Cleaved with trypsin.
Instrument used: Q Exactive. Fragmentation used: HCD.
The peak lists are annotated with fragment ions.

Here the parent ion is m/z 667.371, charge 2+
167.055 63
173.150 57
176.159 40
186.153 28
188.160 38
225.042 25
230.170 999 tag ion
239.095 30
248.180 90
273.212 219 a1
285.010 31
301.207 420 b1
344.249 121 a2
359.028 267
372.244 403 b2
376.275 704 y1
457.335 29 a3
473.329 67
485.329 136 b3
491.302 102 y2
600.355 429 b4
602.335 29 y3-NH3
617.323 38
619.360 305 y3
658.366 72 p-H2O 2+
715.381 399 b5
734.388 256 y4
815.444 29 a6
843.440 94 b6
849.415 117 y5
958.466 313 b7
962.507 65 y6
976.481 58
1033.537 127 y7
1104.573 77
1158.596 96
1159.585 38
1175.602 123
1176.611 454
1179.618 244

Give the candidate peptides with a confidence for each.
(+229.16)-AALDDQDK(+229.16) - almost certain, 99%

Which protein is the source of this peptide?
FYVE and coiled-coil domain-containing protein 1 (FYCO1, Q9BQS8), residues 801 to 808.

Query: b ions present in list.
b1, b2, b3, b4, b5, b6 and b7.

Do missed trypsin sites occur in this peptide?
No missed sites.